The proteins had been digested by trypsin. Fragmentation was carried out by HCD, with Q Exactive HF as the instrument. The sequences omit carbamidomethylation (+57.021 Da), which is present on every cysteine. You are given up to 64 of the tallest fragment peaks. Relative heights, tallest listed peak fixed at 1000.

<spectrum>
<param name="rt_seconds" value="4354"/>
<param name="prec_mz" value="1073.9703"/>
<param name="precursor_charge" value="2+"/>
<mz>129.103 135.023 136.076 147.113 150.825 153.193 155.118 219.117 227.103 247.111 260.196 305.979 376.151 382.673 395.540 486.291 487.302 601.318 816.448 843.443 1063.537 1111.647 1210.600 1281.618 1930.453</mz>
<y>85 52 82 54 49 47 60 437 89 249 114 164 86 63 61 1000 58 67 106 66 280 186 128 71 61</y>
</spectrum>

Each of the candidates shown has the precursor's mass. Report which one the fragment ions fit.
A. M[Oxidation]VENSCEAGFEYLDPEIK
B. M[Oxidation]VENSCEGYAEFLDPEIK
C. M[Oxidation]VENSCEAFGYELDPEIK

Option C, M[Oxidation]VENSCEAFGYELDPEIK. b and y ions with a match: 8 for A, 7 for B and 10 for C.

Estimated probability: 0.99
Matched peaks:
129.103,y1-H2O
136.076,immonium Y
147.113,y1
219.117,a2
227.103,int(PE)
247.111,b2
260.196,y2
376.151,b3
486.291,y4
601.318,y5
843.443,y7
1063.537,y9
1210.600,y10
1281.618,y11